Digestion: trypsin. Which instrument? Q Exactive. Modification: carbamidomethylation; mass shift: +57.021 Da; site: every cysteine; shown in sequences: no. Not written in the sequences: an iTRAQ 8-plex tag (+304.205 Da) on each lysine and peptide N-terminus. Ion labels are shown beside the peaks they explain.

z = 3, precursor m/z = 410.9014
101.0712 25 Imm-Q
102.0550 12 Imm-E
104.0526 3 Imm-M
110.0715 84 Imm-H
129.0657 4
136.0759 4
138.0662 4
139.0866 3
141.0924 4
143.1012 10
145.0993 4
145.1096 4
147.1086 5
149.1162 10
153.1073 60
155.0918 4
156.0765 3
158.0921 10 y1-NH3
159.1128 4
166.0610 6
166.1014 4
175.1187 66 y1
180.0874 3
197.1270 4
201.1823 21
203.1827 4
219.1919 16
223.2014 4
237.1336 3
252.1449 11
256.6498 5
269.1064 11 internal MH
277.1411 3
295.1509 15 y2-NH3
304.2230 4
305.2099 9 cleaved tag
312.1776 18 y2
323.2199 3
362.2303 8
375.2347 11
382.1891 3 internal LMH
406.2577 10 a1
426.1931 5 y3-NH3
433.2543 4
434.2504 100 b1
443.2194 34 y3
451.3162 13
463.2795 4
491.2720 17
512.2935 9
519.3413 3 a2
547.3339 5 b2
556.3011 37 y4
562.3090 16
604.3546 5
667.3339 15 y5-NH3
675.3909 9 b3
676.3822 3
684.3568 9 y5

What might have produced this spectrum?
EIQLMHR
Confidence: secure

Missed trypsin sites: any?
No missed sites.

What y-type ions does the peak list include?
y1, y2, y3, y4 and y5.